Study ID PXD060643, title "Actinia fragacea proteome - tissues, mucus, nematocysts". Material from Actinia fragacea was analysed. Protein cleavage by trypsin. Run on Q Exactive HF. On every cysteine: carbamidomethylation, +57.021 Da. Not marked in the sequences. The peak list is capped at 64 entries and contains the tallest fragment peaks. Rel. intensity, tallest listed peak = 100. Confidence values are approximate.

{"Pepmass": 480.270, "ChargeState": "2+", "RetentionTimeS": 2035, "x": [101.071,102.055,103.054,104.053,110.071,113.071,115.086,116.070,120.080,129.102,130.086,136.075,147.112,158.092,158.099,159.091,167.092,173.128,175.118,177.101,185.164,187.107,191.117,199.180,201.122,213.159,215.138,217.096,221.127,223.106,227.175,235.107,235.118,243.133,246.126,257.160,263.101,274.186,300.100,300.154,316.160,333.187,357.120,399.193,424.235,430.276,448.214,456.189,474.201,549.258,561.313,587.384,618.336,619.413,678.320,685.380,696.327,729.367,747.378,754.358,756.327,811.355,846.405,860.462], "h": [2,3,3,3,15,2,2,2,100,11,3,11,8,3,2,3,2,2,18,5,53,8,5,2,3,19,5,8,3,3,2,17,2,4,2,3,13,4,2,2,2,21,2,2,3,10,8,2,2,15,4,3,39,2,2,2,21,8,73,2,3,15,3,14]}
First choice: VLEGMGVVR (99%)
Modified residues: none; Elemental formula: C41H74N12O12S; Theoretical neutral mass: 958.5270 Da; Matched intensity: 43%; Bond coverage: 7 of 8; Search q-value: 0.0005; Observed mass: 958.525 Da
Fragment annotation: immonium E at 102.06; immonium M at 104.05; y1-NH3 at 158.09; y1 at 175.12; a2 at 185.16; b2 at 213.16; internal LE-CO at 215.14; internal LE at 243.13; y2-NH3 at 257.16; y2 at 274.19; internal LEG at 300.15; y4 at 430.28; y5 at 561.31; y6 at 618.34; y7-H2O at 729.37; y7 at 747.38; y8 at 860.46
Probably mixed in: FDFTDGTR [z=2] - b2 at 263.10; y3 at 333.19; y4 at 448.21; y5 at 549.26; y6 at 696.33; y7 at 811.36